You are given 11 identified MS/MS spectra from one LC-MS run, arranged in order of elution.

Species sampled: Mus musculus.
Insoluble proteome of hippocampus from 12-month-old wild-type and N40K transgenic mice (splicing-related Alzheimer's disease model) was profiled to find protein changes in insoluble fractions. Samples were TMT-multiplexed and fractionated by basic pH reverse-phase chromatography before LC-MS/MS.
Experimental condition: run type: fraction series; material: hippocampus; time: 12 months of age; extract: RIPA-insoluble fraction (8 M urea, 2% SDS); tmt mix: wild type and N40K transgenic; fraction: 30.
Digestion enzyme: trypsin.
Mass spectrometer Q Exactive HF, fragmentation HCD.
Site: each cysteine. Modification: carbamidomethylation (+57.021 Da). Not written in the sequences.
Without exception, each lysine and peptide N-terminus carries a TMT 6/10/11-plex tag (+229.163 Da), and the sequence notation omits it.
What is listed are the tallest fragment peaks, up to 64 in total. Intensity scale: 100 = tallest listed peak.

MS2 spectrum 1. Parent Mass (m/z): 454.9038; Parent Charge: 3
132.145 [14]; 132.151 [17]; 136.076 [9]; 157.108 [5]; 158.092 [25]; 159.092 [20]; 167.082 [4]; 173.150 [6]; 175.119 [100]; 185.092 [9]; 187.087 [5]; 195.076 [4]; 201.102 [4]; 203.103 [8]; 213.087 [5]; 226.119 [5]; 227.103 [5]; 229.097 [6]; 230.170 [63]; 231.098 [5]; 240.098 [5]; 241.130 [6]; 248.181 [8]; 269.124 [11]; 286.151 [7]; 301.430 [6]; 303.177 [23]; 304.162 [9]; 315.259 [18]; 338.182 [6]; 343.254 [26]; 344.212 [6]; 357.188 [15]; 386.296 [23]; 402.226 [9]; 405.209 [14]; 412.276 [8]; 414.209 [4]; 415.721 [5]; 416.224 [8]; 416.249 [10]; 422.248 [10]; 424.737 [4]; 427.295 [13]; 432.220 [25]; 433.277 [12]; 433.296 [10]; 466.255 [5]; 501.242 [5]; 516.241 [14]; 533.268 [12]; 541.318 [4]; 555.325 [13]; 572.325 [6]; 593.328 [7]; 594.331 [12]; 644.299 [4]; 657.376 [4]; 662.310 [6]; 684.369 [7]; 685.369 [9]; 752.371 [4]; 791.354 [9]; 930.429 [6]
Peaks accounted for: 175.119 -> y1 +R, 304.162 -> y2 +E, 405.209 -> y3 +T, 533.268 -> y4 +Q, 662.310 -> y5 +E, 791.354 -> y6 +E, 416.249 -> b1 +W, 415.721 -> b4(2+) +REE, 157.108 -> y1-18, 158.092 -> y1-17, 286.151 -> y2-18, 516.241 -> y4-17, 644.299 -> y5-18, 930.429 -> y7-17, 555.325 -> b2-17, 684.369 -> b3-17, 159.092 -> immonium W, 230.170 -> whole tag
Sequence: WREEQTER (prob. 0.99)

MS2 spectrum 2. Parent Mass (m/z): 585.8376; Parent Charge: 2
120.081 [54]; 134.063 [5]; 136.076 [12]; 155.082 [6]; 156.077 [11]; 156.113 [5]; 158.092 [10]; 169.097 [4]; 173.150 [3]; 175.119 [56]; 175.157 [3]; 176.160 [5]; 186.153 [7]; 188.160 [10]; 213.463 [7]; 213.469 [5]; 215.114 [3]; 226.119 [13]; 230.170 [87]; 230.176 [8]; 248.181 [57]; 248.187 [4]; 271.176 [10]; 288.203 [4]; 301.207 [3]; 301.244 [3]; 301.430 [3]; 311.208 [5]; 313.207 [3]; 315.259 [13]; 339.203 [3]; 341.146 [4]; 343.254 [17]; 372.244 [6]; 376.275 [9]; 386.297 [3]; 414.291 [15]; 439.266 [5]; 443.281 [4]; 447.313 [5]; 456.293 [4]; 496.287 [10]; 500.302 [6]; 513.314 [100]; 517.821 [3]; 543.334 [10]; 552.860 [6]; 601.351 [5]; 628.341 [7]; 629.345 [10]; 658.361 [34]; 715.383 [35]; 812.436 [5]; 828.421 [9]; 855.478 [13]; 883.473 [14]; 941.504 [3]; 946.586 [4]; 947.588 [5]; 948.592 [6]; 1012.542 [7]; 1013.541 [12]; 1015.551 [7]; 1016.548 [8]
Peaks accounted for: 175.119 -> y1 +R, 288.203 -> y2 +I, 456.293 -> y4 +PA, 513.314 -> y5 +G, 628.341 -> y6 +D, 828.421 -> y8 +AE, 343.254 -> b1 +L, 414.291 -> b2 +A, 543.334 -> b3 +E, 658.361 -> b4 +D, 715.383 -> b5 +G, 812.436 -> b6 +P, 883.473 -> b7 +A, 158.092 -> y1-17, 271.176 -> y2-17, 439.266 -> y4-17, 496.287 -> y5-17, 315.259 -> a1, 386.297 -> a2, 855.478 -> a7, 155.082 -> internal GP, 169.097 -> internal PA, 226.119 -> internal GPA, 339.203 -> internal GPAI, 341.146 -> internal DGPA, 230.170 -> whole tag
Sequence: LAEDGPAIR (prob. 0.99)

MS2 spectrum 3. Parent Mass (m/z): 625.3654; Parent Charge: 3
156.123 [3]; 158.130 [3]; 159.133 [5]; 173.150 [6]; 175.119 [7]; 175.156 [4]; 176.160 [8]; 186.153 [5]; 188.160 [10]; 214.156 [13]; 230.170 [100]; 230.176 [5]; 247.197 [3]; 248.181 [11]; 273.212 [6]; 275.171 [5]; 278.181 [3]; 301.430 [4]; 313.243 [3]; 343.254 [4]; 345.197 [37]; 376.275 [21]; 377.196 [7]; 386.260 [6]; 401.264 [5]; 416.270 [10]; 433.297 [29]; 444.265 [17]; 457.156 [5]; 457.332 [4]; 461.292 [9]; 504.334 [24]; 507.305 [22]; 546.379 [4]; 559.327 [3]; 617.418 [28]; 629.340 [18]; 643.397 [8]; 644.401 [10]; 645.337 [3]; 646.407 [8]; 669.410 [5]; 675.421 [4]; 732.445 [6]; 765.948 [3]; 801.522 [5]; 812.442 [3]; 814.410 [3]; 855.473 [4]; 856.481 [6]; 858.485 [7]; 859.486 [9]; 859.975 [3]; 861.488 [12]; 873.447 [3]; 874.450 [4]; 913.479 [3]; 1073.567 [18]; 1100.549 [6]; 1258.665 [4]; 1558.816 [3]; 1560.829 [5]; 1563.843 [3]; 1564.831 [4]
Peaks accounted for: 376.275 -> y1 +K, 433.297 -> y2 +G, 504.334 -> y3 +A, 617.418 -> y4 +L, 732.445 -> y5 +D, 861.488 -> y6 +E, 1073.567 -> y8 +PD, 345.197 -> b1 +D, 444.265 -> b2 +V, 801.522 -> b3 +K, 401.264 -> b3(2+), 507.305 -> b5(2+) +PD, 629.340 -> b7(2+) +ED, 416.270 -> a2, 457.156 -> internal PDED, 457.332 -> internal VK, 669.410 -> internal VKPD, 230.170 -> whole tag
Sequence: DVKPDEDLAGK (prob. 0.99)

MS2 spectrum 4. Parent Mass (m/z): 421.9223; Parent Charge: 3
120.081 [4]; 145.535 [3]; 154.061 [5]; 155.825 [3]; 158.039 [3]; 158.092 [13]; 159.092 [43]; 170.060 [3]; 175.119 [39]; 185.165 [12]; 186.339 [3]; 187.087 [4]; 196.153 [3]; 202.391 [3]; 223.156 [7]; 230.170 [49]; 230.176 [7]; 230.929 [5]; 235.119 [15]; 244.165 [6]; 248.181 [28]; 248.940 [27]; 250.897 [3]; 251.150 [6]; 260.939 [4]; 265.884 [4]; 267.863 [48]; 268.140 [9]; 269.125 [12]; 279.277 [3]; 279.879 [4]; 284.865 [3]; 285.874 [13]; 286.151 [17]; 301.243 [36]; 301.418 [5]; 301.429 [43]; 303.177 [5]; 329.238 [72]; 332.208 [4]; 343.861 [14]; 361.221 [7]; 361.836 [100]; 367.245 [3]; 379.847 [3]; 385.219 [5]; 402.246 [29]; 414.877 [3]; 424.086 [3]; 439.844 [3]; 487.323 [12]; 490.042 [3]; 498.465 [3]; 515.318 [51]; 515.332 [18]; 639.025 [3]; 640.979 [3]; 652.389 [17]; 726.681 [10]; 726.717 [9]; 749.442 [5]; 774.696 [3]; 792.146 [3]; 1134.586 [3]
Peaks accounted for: 175.119 -> y1 +R, 303.177 -> y2 +Q, 402.246 -> y3 +V, 515.332 -> y4 +L, 652.389 -> y5 +H, 329.238 -> b1 +V, 515.318 -> b2 +W, 158.092 -> y1-17, 286.151 -> y2-17, 385.219 -> y3-17, 301.243 -> a1, 487.323 -> a2, 223.156 -> internal HL-28, 235.119 -> internal PH, 251.150 -> internal HL, 159.092 -> immonium W, 230.170 -> whole tag
Sequence: VWPHLVQR (prob. 0.99)

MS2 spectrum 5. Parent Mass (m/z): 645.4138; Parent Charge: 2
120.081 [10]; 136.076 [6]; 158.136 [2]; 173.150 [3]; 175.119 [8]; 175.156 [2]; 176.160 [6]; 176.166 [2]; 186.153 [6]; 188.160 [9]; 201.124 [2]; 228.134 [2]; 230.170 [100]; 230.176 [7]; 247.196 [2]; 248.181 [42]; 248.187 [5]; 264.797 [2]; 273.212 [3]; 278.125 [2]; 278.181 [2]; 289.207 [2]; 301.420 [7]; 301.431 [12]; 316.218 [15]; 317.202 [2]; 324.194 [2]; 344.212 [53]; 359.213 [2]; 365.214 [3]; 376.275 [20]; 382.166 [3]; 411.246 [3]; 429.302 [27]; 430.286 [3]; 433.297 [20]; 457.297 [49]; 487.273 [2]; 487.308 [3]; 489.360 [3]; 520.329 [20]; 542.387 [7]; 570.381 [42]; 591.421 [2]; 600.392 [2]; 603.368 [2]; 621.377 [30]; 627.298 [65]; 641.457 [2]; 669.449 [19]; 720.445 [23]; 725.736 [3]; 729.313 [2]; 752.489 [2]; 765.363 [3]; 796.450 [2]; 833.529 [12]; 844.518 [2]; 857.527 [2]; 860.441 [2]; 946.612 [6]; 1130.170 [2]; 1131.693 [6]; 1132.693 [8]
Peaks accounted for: 376.275 -> y1 +K, 433.297 -> y2 +G, 520.329 -> y3 +S, 621.377 -> y4 +T, 720.445 -> y5 +V, 833.529 -> y6 +L, 946.612 -> y7 +L, 344.212 -> b1 +N, 457.297 -> b2 +L, 570.381 -> b3 +L, 669.449 -> b4 +V, 857.527 -> b6 +TS, 603.368 -> y4-18, 752.489 -> b5-18, 316.218 -> a1, 429.302 -> a2, 542.387 -> a3, 641.457 -> a4, 201.124 -> internal VT, 230.170 -> whole tag
Sequence: NLLVTSGK (prob. 0.99)

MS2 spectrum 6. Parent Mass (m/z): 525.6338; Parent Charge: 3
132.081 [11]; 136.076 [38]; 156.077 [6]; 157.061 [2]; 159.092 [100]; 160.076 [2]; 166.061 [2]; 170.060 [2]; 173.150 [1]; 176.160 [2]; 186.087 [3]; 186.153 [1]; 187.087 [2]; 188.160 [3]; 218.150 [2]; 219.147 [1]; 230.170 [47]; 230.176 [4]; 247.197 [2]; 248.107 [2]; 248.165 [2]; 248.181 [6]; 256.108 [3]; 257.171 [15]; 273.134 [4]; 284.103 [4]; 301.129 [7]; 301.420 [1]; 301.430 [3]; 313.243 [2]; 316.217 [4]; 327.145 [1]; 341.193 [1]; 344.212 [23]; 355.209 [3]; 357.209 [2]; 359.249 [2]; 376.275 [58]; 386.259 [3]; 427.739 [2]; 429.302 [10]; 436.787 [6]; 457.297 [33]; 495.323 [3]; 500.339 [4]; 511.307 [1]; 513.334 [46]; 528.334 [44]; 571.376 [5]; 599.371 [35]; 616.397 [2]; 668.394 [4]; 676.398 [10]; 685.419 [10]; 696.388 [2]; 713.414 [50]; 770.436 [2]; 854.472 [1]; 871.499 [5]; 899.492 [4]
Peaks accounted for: 376.275 -> y1 +K, 513.334 -> y2 +H, 257.171 -> y2(2+), 676.398 -> y3 +Y, 344.212 -> b1 +N, 457.297 -> b2 +L, 528.334 -> b3 +A, 599.371 -> b4 +A, 713.414 -> b5 +N, 899.492 -> b6 +W, 359.249 -> y1-17, 495.323 -> y2-18, 511.307 -> b3-17, 696.388 -> b5-17, 316.217 -> a1, 429.302 -> a2, 500.339 -> a3, 571.376 -> a4, 685.419 -> a5, 871.499 -> a6, 186.087 -> internal AN, 273.134 -> internal NW-28, 301.129 -> internal NW, 136.076 -> immonium Y, 159.092 -> immonium W, 230.170 -> whole tag
Sequence: NLAANWYHK (prob. 0.99)

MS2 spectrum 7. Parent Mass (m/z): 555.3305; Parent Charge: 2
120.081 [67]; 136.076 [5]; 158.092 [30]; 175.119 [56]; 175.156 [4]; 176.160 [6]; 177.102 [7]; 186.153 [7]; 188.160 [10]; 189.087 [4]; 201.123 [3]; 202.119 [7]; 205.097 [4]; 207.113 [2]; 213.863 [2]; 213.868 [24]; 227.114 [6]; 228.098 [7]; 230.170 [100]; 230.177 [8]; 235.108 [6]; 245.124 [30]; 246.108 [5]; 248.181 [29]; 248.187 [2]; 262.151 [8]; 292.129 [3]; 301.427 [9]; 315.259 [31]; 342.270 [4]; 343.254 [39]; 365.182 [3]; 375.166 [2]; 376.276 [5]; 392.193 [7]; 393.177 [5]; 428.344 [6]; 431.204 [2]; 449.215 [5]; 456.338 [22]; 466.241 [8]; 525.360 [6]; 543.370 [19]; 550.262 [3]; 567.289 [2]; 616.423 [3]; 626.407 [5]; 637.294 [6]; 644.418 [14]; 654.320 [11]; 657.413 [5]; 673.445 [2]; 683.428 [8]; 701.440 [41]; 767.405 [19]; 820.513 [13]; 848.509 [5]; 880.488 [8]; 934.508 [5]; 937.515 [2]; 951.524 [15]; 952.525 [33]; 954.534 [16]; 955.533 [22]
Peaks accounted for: 175.119 -> y1 +R, 262.151 -> y2 +S, 466.241 -> y4 +GF, 567.289 -> y5 +T, 654.320 -> y6 +S, 767.405 -> y7 +L, 343.254 -> b1 +L, 456.338 -> b2 +L, 543.370 -> b3 +S, 644.418 -> b4 +T, 701.440 -> b5 +G, 848.509 -> b6 +F, 158.092 -> y1-17, 245.124 -> y2-17, 392.193 -> y3-17, 449.215 -> y4-17, 550.262 -> y5-17, 637.294 -> y6-17, 525.360 -> b3-18, 626.407 -> b4-18, 683.428 -> b5-18, 315.259 -> a1, 428.344 -> a2, 616.423 -> a4, 673.445 -> a5, 820.513 -> a6, 177.102 -> internal GF-28, 189.087 -> internal ST, 201.123 -> internal LS, 205.097 -> internal GF, 207.113 -> internal FS-28, 228.098 -> internal STG-18, 235.108 -> internal FS, 246.108 -> internal STG, 292.129 -> internal GFS, 393.177 -> internal STGF, 120.081 -> immonium F, 230.170 -> whole tag
Sequence: LLSTGFSR (prob. 0.99)

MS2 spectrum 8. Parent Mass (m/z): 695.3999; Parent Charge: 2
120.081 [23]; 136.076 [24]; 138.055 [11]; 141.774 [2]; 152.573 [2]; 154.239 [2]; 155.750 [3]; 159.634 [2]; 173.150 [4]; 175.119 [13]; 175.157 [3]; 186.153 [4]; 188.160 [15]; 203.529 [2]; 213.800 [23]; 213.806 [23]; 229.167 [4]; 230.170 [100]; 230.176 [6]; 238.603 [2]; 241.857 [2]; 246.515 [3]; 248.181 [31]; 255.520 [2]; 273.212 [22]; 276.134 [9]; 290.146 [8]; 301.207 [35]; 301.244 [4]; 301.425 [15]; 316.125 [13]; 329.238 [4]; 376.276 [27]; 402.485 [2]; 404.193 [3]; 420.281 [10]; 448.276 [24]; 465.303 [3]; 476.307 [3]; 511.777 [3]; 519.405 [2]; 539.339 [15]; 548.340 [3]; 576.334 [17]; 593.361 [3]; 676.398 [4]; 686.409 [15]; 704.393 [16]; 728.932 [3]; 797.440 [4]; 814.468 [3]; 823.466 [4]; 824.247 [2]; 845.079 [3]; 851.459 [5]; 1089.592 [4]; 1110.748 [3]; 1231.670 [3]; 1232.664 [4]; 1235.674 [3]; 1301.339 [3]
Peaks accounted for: 376.276 -> y1 +K, 539.339 -> y2 +Y, 686.409 -> y3 +F, 814.468 -> y4 +Q, 1089.592 -> y6 +FQ, 301.207 -> b1 +A, 448.276 -> b2 +F, 576.334 -> b3 +Q, 704.393 -> b4 +Q, 851.459 -> b5 +F, 797.440 -> y4-17, 273.212 -> a1, 420.281 -> a2, 548.340 -> a3, 676.398 -> a4, 823.466 -> a5, 276.134 -> internal FQ, 404.193 -> internal FQQ, 120.081 -> immonium F, 136.076 -> immonium Y, 230.170 -> whole tag
Sequence: AFQQFYK (prob. 0.99)

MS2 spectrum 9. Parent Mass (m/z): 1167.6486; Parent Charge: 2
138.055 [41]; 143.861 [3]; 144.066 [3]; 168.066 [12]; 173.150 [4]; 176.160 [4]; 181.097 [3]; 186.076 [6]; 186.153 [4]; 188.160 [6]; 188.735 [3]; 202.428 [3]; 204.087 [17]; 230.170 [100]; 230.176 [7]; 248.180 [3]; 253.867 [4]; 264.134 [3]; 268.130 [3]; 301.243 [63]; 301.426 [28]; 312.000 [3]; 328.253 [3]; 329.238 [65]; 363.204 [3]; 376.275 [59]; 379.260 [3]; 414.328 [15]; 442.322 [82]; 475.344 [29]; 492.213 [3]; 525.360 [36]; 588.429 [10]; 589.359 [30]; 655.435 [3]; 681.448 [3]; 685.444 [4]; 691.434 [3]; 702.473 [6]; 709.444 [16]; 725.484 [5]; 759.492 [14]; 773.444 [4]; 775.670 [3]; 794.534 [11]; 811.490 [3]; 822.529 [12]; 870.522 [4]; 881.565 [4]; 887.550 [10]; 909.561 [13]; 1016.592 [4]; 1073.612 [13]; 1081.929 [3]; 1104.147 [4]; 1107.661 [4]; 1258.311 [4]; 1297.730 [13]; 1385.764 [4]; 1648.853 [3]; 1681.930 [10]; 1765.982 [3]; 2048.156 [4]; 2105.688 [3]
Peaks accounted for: 376.275 -> y1 +K, 475.344 -> y2 +V, 588.429 -> y3 +I, 702.473 -> y4 +N, 759.492 -> y5 +G, 887.550 -> y6 +Q, 1016.592 -> y7 +E, 329.238 -> b1 +V, 442.322 -> b2 +L, 589.359 -> b3 +M(ox), 773.444 -> b5 +PS, 685.444 -> y4-17, 870.522 -> y6-17, 1297.730 -> y10-64, 1681.930 -> y14-64, 525.360 -> b3-64, 709.444 -> b5-64, 822.529 -> b6-64, 909.561 -> b7-64, 1107.661 -> b9-64, 301.243 -> a1, 414.328 -> a2, 230.170 -> whole tag
Sequence: VLM(ox)PSLSPTM(ox)EQGNIVK (prob. 0.99)

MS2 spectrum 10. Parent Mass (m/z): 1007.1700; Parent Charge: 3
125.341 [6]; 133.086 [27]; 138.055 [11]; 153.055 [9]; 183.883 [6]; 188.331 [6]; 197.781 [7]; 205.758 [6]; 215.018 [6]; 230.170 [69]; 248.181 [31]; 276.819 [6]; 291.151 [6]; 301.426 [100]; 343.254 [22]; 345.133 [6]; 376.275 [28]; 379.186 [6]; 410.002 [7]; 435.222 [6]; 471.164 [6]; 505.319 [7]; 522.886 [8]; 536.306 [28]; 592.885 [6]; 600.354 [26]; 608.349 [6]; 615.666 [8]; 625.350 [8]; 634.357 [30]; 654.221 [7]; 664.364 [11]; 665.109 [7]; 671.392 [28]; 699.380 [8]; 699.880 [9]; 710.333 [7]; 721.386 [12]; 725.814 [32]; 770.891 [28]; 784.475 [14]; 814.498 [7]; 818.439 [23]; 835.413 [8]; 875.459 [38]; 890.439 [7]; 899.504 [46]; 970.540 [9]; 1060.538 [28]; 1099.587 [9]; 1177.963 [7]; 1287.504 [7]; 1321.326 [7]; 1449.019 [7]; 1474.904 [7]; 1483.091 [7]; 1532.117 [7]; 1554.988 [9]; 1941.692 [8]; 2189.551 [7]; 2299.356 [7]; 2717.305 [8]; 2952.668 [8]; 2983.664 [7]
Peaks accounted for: 376.275 -> y1 +K, 536.306 -> y2 +C, 664.364 -> y4 +GA, 721.386 -> y5 +G, 818.439 -> y6 +P, 875.459 -> y7 +G, 1060.538 -> y10 +GGA, 343.254 -> b1 +L, 600.354 -> b3 +QE, 671.392 -> b4 +A, 784.475 -> b5 +L, 899.504 -> b6 +D, 970.540 -> b7 +A, 1099.587 -> b8 +E, 230.170 -> whole tag
Sequence: LQEALDAEM(ox)LEDEAGVGGAGPGGACK (prob. 0.90)

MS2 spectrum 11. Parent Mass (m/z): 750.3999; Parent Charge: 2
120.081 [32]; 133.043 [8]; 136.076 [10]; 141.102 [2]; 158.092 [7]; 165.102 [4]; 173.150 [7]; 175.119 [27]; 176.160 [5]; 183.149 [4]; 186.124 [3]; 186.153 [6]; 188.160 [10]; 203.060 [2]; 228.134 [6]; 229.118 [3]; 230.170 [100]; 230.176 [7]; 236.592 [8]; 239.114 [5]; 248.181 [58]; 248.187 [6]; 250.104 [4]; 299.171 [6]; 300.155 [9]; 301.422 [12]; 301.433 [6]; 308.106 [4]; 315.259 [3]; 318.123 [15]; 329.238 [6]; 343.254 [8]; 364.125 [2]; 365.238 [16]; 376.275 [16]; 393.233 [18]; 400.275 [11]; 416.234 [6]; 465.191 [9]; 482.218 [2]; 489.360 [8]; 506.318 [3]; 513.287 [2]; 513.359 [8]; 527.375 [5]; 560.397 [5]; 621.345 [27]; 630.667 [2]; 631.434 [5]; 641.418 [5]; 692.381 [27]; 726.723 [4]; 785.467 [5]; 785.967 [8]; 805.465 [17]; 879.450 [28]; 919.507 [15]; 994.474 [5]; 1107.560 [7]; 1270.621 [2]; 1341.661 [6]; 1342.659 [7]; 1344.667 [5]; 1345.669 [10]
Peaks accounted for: 175.119 -> y1 +R, 482.218 -> y3 +FC, 879.450 -> y7, 994.474 -> y8 +D, 1107.560 -> y9 +L, 393.233 -> b1 +Y, 506.318 -> b2 +L, 621.345 -> b3 +D, 692.381 -> b4 +A, 805.465 -> b5 +L, 919.507 -> b6 +N, 158.092 -> y1-17, 318.123 -> y2-17, 465.191 -> y3-17, 365.238 -> a1, 299.171 -> internal ALN, 300.155 -> internal LDA, 120.081 -> immonium F, 133.043 -> immonium C(cam), 136.076 -> immonium Y, 230.170 -> whole tag
Sequence: YLDALNVFCR (prob. 0.99)